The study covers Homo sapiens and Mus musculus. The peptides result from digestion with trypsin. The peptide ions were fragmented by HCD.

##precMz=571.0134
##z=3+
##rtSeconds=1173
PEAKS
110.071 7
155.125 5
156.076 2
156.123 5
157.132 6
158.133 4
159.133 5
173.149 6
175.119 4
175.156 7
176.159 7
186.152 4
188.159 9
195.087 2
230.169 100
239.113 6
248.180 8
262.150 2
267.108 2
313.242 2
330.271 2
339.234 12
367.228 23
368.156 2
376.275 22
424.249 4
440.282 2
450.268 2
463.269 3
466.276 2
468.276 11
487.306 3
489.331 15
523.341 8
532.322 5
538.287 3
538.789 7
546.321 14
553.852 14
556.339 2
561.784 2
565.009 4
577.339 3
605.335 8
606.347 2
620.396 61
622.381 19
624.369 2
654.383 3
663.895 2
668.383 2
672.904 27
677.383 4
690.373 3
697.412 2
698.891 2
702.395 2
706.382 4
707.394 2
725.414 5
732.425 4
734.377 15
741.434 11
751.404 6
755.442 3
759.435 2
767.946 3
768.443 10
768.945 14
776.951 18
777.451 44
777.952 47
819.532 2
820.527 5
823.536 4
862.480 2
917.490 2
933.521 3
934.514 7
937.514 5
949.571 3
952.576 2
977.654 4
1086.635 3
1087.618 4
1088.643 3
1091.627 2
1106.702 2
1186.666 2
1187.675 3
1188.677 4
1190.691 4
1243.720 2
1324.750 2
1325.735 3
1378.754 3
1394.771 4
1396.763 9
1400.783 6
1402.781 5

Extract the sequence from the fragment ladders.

The neutral mass is 1710.018 Da for the 3+ precursor at m/z 571.0134.

The y-ion series, read from the C-terminus, with a start of 19.018 (water plus a proton):
y1 376.275: +357.257 = K(+229.16)
y2 523.341: +147.066 = F
y3 620.396: +97.055 = P
y4 977.654: +357.258 = K(+229.16)
y5 1106.702: +129.048 = E
What is left from the last y ion to MH+: 604.32 = a stretch of undetermined residues

b series read N-terminus first; origin at a proton (1.007):
b1 367.228: +366.221 = H with the terminal +229.16
b2 468.276: +101.048 = T
b3 605.335: +137.059 = H
b4 734.377: +129.042 = E
b5 1091.627: +357.250 = K(+229.16)
b6 1188.677: +97.050 = P
End of the b ladder to MH+ - H2O: 504.34 = possibly F + K(+229.16) (order not shown)

Result: (tmt)-HTHEK(tmt)PFK(tmt), 1710.019 Da (calculated).

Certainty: 99%
Fragment matches: y1 (376.275), y2 (523.341), y3 (620.396), y4 (977.654), y4++ (489.331), y5 (1106.702), y5++ (553.852), y6++ (622.381), y7++ (672.904), b1 (367.228), b2 (468.276), b3 (605.335), b4 (734.377), b5 (1091.627), b5++ (546.321), b6 (1188.677), b7++ (668.383), y7-H2O++ (663.895), b2-H2O (450.268), a1 (339.234), a2 (440.282), a3 (577.339), a4 (706.382), precursor-H2O+++ (565.009), internal THE (368.156), internal HEK(tmt) (624.369), internal THEK(tmt) (725.414), imm(H) (110.071), whole tag (230.169)